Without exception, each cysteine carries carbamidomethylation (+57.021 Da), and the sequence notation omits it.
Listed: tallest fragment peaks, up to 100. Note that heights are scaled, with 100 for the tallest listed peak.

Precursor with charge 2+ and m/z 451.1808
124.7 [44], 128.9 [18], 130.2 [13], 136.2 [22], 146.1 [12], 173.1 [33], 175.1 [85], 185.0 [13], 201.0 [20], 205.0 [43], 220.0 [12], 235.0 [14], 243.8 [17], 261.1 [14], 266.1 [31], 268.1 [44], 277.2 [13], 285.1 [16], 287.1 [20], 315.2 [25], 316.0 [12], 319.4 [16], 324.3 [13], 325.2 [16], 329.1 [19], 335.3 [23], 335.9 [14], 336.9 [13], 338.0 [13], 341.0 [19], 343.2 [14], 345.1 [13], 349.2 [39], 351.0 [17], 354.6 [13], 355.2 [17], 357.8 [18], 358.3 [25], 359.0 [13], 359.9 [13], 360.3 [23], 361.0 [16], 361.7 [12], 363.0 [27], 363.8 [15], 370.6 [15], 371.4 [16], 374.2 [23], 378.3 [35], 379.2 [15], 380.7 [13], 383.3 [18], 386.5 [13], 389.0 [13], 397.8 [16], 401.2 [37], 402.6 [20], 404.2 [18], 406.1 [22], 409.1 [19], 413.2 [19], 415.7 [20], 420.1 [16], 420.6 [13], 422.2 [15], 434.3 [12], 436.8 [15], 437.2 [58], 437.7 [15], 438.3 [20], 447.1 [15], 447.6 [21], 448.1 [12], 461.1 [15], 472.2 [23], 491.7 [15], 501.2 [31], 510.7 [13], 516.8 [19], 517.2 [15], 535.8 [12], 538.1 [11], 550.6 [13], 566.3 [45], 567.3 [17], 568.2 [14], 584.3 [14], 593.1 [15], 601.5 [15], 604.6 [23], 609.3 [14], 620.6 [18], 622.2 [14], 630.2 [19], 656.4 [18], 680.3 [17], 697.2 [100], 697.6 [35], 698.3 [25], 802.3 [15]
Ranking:
- GM[Oxidation]MEFDR (firm, 98%)
PTMs: oxidation on M2
Elemental formula: C36H56N10O13S2
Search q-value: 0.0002
Protein's organism: Trichodesmium erythraeum
Order taken from the database: G1-M2, F5-D6
Fragment assignments:
y1 175.1
y3 437.2
y4 566.3
y5 697.2
y5(2+) 349.2
b2 205.0
b4-H2O 447.1
y4 M+1 567.3

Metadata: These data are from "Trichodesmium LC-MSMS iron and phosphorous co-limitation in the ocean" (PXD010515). Taxonomy: Trichodesmium erythraeum IMS101. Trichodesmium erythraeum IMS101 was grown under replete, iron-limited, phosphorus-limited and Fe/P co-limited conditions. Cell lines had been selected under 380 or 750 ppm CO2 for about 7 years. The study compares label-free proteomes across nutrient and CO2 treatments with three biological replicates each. Recorded for this sample: strain: IMS101. Proteins were digested with trypsin. Instrument for these spectra: Orbitrap Fusion. Fragment tolerance: 0.5 m/z.